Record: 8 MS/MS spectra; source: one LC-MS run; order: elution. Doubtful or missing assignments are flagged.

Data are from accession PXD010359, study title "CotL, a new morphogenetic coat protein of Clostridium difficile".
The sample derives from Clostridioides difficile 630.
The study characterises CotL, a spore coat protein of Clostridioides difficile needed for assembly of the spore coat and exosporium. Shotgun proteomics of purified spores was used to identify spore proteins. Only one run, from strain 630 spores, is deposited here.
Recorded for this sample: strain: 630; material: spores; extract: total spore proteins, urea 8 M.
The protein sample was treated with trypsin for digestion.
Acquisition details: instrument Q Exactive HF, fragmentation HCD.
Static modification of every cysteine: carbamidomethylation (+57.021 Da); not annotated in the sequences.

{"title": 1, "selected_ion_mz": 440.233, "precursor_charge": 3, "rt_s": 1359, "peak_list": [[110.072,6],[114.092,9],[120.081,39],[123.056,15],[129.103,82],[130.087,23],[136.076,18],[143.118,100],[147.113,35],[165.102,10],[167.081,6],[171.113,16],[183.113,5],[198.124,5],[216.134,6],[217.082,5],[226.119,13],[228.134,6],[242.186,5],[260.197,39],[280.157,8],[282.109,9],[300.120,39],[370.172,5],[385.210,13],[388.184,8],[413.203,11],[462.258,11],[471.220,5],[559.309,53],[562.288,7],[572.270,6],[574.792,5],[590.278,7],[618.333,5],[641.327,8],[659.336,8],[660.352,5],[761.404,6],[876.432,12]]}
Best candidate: GLGSKDTTPSDIK
Conf.: almost certain, 99%
Other possibilities: none
Assigned peaks:
mz,ion
129.103,y(1)-H2O
130.087,y(1)-NH3
143.118,a(2)
147.113,y(1)
171.113,b(2)
198.124,internal SK-H2O
216.134,internal SK
217.082,internal DT
228.134,b(3)
242.186,y(2)-H2O
260.197,y(2)
280.157,y(5)++
282.109,internal PSD-H2O
300.120,internal PSD
388.184,internal GSKD
413.203,internal PSDI
462.258,y(4)
559.309,y(5)
574.792,y(11)++
641.327,b(7)-H2O
659.336,b(7)
660.352,y(6)
761.404,y(7)
876.432,y(8)

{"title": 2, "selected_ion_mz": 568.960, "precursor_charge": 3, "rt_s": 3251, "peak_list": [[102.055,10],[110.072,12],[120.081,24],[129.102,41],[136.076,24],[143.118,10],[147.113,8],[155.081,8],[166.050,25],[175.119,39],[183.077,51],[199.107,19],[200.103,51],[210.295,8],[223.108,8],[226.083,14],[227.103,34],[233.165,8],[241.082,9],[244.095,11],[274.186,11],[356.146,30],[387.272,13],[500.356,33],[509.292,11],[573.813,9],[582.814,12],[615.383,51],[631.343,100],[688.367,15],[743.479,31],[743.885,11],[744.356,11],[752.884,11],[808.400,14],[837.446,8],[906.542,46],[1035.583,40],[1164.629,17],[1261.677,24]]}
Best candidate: AQENPEEYKDLLVR selected as M+1
Conf.: almost certain, 99%
Other possibilities: none
Assigned peaks:
mz,ion
102.055,imm(E)
136.076,imm(Y)
175.119,y(1)
183.077,b(2)-NH3
199.107,internal PE-CO
200.103,b(2)
226.083,internal EN-H2O
227.103,internal PE
244.095,internal EN
274.186,y(2)
356.146,internal PEE
387.272,y(3)
500.356,y(4)
509.292,y(8)-H2O++
573.813,y(9)-H2O++
582.814,y(9)++
615.383,y(5)
631.343,y(10)++
688.367,y(11)++
743.479,y(6)
743.885,y(12)-H2O++
752.884,y(12)++
808.400,y(13)-NH3++
906.542,y(7)
1035.583,y(8)
1164.629,y(9)
1261.677,y(10)

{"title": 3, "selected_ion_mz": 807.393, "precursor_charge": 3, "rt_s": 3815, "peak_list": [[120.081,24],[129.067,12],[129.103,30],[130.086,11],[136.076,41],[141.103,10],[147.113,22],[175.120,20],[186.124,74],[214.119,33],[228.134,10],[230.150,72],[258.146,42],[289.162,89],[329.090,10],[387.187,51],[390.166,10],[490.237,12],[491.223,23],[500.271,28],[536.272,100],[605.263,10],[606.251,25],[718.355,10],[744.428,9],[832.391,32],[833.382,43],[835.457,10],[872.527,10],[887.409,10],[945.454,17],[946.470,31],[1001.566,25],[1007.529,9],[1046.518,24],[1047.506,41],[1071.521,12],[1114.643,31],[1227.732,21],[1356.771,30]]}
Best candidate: NVNNANKDFAGNLTLNLDSN(deam)NR selected as M+1
Conf.: about even, 50%
Other possibilities: NVNNANKDFAGNLTLN(deam)LDSNNR selected as M+1 [about even, 40%]; none of these [less likely, 10%]
Assigned peaks under the best match:
mz,ion
120.081,imm(F)
175.120,y(1)
186.124,a(2)
214.119,b(2)
289.162,y(2)
491.223,y(4)
606.251,y(5)
833.382,y(7)
945.454,y(17)-NH3++
946.470,y(8)
1046.518,y(19)++
1047.506,y(9)

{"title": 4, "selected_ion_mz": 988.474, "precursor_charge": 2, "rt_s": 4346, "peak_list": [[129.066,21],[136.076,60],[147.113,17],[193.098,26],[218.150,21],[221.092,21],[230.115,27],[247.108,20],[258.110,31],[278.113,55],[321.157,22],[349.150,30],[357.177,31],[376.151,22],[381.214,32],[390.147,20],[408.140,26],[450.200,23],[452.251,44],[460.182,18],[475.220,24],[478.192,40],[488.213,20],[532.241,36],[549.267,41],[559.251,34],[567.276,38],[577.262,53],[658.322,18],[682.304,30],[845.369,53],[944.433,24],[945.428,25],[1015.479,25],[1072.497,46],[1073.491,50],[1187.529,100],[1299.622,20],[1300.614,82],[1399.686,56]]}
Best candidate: GYGAEVVLN(deam)GAVYDDAYAK
Conf.: highly likely, 90%
Other possibilities: none
Assigned peaks:
mz,ion
129.066,internal GA
136.076,imm(Y)
147.113,y(1)
193.098,a(2)
218.150,y(2)
221.092,b(2)
258.110,internal GAE
278.113,b(3)
321.157,a(4)
349.150,b(4)
357.177,internal GAEV
381.214,y(3)
450.200,a(5)
452.251,y(4)
460.182,b(5)-H2O
478.192,b(5)
549.267,y(5)-H2O
559.251,b(6)-H2O
567.276,y(5)
577.262,b(6)
658.322,b(7)-H2O
682.304,y(6)
845.369,y(7)
944.433,y(8)
1015.479,y(9)
1072.497,y(10)
1187.529,y(11)
1300.614,y(12)
1399.686,y(13)

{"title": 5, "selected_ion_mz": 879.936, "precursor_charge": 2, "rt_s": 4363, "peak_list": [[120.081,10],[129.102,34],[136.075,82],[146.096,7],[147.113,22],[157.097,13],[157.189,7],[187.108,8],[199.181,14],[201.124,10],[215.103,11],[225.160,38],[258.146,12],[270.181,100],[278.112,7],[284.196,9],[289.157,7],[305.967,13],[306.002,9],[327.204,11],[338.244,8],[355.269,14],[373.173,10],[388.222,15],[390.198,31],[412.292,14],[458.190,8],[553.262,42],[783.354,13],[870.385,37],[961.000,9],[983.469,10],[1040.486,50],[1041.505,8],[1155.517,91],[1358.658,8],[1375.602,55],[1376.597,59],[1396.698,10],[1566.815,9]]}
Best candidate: VGLLGYN(deam)GLSTEYNEK selected as M+1
Conf.: highly likely, 90%
Other possibilities: none
Assigned peaks:
mz,ion
129.102,a(2)
136.075,imm(Y)
147.113,y(1)
157.097,b(2)
201.124,internal LS
258.146,y(2)-H2O
270.181,b(3)
278.112,internal YN
284.196,internal GLL
373.173,y(3)-NH3
390.198,y(3)
553.262,y(4)
783.354,y(6)
870.385,y(7)
983.469,y(8)
1040.486,y(9)
1155.517,y(10)
1375.602,y(12)
1376.597,y(12) iso1

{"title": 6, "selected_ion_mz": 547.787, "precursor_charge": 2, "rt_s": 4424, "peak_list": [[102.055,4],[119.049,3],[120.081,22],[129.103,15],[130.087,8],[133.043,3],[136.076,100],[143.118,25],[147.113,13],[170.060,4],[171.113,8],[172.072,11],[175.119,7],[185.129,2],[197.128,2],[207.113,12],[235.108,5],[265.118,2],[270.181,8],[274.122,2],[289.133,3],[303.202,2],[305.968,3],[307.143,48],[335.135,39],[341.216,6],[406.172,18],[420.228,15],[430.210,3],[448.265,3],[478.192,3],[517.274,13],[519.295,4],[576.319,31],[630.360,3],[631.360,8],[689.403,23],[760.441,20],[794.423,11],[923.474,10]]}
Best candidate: (carb)-GAYALGVICK
Conf.: highly likely, 90%
Other possibilities: none
Assigned peaks:
mz,ion
129.103,y(1)-H2O
130.087,y(1)-NH3
133.043,imm(C(cam))
136.076,imm(Y)
143.118,internal LG-CO
147.113,y(1)
171.113,internal LG
172.072,b(2)
185.129,internal AL
207.113,internal AY-CO
235.108,internal AY
270.181,internal LGV
274.122,internal IC
289.133,y(2)-H2O
307.143,y(2)
335.135,b(3)
341.216,internal ALGV
406.172,b(4)
420.228,y(3)
430.210,internal GVIC
519.295,y(4)
576.319,y(5)
689.403,y(6)
760.441,y(7)

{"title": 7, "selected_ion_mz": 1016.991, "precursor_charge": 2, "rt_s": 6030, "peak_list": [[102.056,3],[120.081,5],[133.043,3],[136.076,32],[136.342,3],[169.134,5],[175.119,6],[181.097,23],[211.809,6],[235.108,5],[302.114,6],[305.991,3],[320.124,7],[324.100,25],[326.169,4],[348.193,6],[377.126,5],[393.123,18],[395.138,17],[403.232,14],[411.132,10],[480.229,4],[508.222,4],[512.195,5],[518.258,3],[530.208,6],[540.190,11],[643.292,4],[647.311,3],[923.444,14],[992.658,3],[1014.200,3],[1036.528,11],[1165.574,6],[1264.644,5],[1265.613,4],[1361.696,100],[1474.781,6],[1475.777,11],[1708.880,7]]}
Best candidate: YCSFLPVEIYLEDVER selected as M+1
Conf.: almost certain, 99%
Other possibilities: none
Assigned peaks:
mz,ion
102.056,imm(E)
120.081,imm(F)
133.043,imm(C(cam))
136.076,imm(Y)
175.119,y(1)
235.108,internal SF
324.100,b(2)
326.169,internal PVE
348.193,internal SFL
377.126,internal CSF-H2O
393.123,b(3)-H2O
395.138,internal CSF
403.232,y(3)
411.132,b(3)
508.222,internal CSFL
518.258,y(4)
540.190,b(4)-H2O
923.444,y(7)
1036.528,y(8)
1165.574,y(9)
1264.644,y(10)
1361.696,y(11)
1474.781,y(12)
1475.777,y(12) iso1
1708.880,y(14)

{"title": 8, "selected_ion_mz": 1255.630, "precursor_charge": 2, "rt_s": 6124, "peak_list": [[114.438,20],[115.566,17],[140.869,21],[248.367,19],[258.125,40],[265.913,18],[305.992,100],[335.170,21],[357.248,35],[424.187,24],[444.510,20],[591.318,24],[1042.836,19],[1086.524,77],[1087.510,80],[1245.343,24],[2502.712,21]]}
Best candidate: WAISPYYLSLIDPEDICDPIK selected as M+2
Conf.: about even, 60%
Other possibilities: none of these [about even, 40%]
Assigned peaks:
mz,ion
258.125,b(2)
357.248,y(3)
424.187,internal PYY
1086.524,y(9)